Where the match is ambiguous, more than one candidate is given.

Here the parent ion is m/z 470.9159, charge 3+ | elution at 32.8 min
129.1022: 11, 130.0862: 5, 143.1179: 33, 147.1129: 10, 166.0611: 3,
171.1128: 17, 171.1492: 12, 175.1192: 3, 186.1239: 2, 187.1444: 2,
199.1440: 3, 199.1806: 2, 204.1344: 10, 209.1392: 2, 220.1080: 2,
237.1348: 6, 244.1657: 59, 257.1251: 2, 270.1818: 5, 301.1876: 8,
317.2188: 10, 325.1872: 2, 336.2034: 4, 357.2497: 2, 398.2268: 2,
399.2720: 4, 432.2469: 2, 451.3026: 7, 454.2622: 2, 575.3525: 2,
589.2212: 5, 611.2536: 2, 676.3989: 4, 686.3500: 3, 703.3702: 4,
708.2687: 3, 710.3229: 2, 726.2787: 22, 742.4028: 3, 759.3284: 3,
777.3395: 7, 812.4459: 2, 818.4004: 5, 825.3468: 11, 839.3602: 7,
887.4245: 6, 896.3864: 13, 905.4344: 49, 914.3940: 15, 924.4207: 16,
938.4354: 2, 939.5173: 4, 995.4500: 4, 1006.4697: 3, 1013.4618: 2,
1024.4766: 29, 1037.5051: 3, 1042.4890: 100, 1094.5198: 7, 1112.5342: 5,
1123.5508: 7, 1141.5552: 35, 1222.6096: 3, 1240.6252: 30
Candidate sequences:
* AVVVHSDRDDLGK, almost certain, 99%
Formula: C59H99N19O21
Calculated mass: 1409.7263 Da
Bond coverage: 10 of 12
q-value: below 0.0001
What each peak is: 129.1022 y(1)-H2O, 130.0862 y(1)-NH3, 143.1179 a(2), 147.1129 y(1), 171.1128 b(2), 171.1492 int. VV-CO, 186.1239 y(2)-H2O, 199.1440 int. VV, 204.1344 y(2), 209.1392 int. VH-CO, 237.1348 int. VH, 270.1818 b(3), 317.2188 y(3), 336.2034 int. VVH, 432.2469 y(4), 686.3500 y(6)-NH3, 703.3702 y(6), 818.4004 y(7), 887.4245 y(8)-H2O, 905.4344 y(8), 1024.4766 y(9)-H2O, 1042.4890 y(9), 1094.5198 b(10), 1123.5508 y(10)-H2O, 1141.5552 y(10), 1222.6096 y(11)-H2O, 1240.6252 y(11)

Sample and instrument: Recorded for this sample: organism: Cuerna striata; material: spermatostyles (pooled from several males); extract: SDS-PAGE gel slice, in-gel tryptic digest; fraction: gel slice 4. The sample was digested using trypsin. Spectra from Orbitrap Fusion Lumos.